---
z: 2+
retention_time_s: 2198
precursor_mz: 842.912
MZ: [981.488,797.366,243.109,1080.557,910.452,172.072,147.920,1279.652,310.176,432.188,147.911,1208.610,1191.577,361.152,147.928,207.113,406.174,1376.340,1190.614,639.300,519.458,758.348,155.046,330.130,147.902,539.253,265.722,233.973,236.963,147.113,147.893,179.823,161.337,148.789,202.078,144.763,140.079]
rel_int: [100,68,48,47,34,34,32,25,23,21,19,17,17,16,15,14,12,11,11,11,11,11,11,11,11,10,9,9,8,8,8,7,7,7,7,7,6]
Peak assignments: y1 +K 147.113; y2 +Y 310.176; y5 +DDV 639.300; y7 +GT 797.366; y8 +I 910.452; y9 +A 981.488; b2 +GN 172.072; b2-NH3 155.046; b8-NH3 758.348; internal DDV 330.130; internal NGYA 406.174
Potential peptides:
- GNGYAQIAIGTDDVYK (prob. 90%)
Modified residues: none | Formula: C74H113N19O26 | Intensity explained: 44% | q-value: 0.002 | Neutral mass: 1683.809 Da | Residues whose order the peaks leave open: G1-N2, G3-I7, G10-T11, D12-V14

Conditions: The enzyme used for digestion was trypsin. The spectra come from Orbitrap Fusion, and fragmentation was by HCD.